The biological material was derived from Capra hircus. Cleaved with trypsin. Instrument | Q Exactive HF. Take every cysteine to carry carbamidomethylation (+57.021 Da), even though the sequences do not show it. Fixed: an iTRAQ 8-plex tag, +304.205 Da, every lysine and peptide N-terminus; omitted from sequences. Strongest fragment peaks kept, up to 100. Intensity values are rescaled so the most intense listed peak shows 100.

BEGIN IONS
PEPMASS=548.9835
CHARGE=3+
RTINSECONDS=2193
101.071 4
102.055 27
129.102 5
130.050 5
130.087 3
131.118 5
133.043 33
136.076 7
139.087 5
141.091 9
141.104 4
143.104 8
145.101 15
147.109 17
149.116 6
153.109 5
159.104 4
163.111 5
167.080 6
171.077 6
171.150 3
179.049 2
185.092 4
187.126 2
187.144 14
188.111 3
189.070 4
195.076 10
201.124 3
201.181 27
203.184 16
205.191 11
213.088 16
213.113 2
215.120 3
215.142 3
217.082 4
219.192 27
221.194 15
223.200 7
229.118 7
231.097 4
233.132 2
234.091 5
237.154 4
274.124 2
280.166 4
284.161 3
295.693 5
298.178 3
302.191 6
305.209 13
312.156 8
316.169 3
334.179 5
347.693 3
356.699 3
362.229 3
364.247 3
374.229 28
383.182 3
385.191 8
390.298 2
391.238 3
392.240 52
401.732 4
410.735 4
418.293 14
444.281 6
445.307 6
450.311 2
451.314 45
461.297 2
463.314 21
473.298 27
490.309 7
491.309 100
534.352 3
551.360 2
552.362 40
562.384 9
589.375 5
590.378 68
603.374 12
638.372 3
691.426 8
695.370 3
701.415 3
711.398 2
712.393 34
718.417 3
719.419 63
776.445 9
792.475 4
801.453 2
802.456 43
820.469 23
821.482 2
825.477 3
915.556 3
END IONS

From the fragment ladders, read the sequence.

The 3+ precursor at m/z 548.9835 corresponds to a neutral mass of 1643.929 Da.

y series read C-terminus first; origin at water plus a proton (19.018):
y1 451.314: +432.296 = K(+304.21)
y2 552.362: +101.048 = T
y3 712.393: +160.031 = C(+57.02)
y4 825.477: +113.084 = L/I
Subtracting the last y ion from MH+: 819.46 = a stretch of undetermined residues

Start at 1.007 (a proton) and follow the b series from the N-terminus:
b1 392.240: +391.233 = S with the terminal +304.21
b2 491.309: +99.069 = V
b3 590.378: +99.069 = V
b4 719.419: +129.041 = E
b5 820.469: +101.050 = T

SVVETLCTK is the matched peptide, and its calculated mass is 1643.938 Da. Telling L from I takes more than these masses.

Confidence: 99%
Explained peaks:
491.309  b_2
590.378  b_3
719.419  b_4
392.240  b_1
451.314  y_1
802.456  b_5-H2O
552.362  y_2
712.393  y_3
133.043  immonium C(cam)
473.298  b_2-H2O
102.055  immonium E
820.469  b_5
463.314  a_2
213.088  int(ET-H2O)
305.209  tag ion
562.384  a_3
691.426  a_4
229.118  int(VE)
792.475  a_5
231.097  int(ET)
825.477  y_4
364.247  a_1
356.699  y_3++
534.352  y_2-H2O
695.370  y_3-NH3
347.693  y_3-H2O++
701.415  b_4-H2O